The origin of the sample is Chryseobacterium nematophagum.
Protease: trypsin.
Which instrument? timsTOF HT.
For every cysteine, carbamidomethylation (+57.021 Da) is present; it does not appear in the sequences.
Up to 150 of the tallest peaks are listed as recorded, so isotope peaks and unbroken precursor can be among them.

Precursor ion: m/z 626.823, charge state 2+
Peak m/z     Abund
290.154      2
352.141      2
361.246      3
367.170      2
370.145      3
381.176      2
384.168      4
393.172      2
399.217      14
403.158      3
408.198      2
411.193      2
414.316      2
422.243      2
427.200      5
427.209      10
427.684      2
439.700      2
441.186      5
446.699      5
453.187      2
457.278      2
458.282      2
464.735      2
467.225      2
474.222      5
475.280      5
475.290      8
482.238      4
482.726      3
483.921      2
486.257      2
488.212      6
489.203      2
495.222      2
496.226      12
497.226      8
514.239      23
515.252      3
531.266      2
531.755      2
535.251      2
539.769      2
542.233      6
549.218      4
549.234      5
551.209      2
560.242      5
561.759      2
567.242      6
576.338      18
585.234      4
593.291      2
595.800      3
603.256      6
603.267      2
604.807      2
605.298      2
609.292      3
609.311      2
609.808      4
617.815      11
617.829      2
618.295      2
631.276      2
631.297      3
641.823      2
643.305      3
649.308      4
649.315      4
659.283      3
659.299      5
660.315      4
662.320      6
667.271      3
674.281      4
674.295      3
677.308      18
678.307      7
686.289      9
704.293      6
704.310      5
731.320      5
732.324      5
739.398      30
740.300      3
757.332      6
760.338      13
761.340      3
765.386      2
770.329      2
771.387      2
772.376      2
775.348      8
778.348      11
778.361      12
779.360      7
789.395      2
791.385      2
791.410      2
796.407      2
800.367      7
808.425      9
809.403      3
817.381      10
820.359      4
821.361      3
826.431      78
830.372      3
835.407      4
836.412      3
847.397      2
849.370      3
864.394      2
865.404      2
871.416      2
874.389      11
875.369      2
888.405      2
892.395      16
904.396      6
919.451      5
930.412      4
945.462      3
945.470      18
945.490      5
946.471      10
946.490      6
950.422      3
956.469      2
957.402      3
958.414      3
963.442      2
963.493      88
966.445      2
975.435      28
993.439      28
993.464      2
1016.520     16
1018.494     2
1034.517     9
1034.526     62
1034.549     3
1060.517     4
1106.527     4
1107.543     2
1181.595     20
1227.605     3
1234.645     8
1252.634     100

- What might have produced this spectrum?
  AFAHSYTNTLK
Estimated confidence: very high, 99%
Alternative assignments: -

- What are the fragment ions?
  1252.634 prec; 963.493 y8; 826.431 y7; 1034.526 y9; 739.398 y6; 975.435 b9-H2O; 993.439 b9; 514.239 b5; 1181.595 y10; 576.338 y5; 677.308 b6; 945.470 y8-H2O; 1016.520 y9-H2O; 892.395 b8; 399.217 a4; 760.338 b7-H2O; 496.226 b5-H2O; 617.815 prec-H2O++; 778.348 b7; 874.389 b8-H2O; 427.209 b4; 946.471 y8-H2O 13C; 808.425 y7-H2O; 475.290 y4; 497.226 b5-H2O 13C; 678.307 b6 13C; 488.212 b9-H2O++; 659.299 b6-H2O; 446.699 b8++; 1106.527 b10; 649.308 a6; 361.246 y3; 809.403 y7-NH3; 761.340 b7-H2O 13C; 618.295 prec-NH3++; 875.369 b8-NH3; 290.154 b3; 457.278 y4-H2O; 864.394 a8; 865.404 a8 13C

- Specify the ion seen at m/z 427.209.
  The peak at m/z 427.209 comes from b4, that is, the first 4 residues (AFAH), charge 1+.

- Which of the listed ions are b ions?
  b3, b4, b5, b6, b7, b8, b9 and b10.

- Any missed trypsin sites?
  Missed cleavages: none.

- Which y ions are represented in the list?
  y3, y4, y5, y6, y7, y8, y9 and y10.